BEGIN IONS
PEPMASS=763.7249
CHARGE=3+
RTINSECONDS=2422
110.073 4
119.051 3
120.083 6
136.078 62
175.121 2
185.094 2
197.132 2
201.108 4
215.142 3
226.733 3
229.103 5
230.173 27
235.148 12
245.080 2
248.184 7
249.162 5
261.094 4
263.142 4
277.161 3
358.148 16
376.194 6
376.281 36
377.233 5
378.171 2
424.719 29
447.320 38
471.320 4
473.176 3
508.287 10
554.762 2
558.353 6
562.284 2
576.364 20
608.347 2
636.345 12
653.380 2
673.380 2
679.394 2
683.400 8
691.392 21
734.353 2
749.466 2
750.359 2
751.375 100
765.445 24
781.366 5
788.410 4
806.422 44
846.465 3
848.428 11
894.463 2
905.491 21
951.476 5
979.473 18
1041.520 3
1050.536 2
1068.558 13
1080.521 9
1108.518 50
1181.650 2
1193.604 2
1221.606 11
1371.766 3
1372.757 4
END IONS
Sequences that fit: {"[TMT6plex]-FMQDPMEIYVDDEAK[TMT6plex]": "99%"}
Modifications: a TMT 6/10/11-plex tag on the N-terminus and a TMT 6/10/11-plex tag on K15
Elemental formula: C96[13C]8H159N19[15N]2O32S2
Theoretical neutral mass: 2288.1111 Da
Explained intensity: 81%
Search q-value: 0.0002
Observed mass: 2288.153 Da
Labelled peaks:
- 376.281: y1
- 447.320: y2
- 576.364: y3
- 691.392: y4
- 806.422: y5
- 905.491: y6
- 1068.558: y7
- 1181.650: y8
- 508.287: b2
- 636.345: b3
- 751.375: b4
- 848.428: b5
- 979.473: b6
- 1108.518: b7
- 1221.606: b8
- 558.353: y3-H2O
- 673.380: y4-H2O
- 788.410: y5-H2O
- 734.353: b4-NH3
- 608.347: a3
- 951.476: a6
- 1080.521: a7
- 1193.604: a8
- 201.108: internal-PM-CO
- 229.103: internal-PM
- 235.148: internal-YV-CO
- 245.080: internal-DE
- 249.162: internal-IY-CO
- 261.094: internal-ME
- 263.142: internal-YV
- 277.161: internal-IY
- 358.148: internal-PME
- 378.171: internal-YVD
- 473.176: internal-DPME
- 120.083: immonium F
- 136.078: immonium Y
- 230.173: cleaved tag

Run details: Biological source: Arabidopsis thaliana. Conditions of this sample: material: whole seedlings. The proteins had been digested by trypsin. Fragmentation: HCD; instrument: Q Exactive.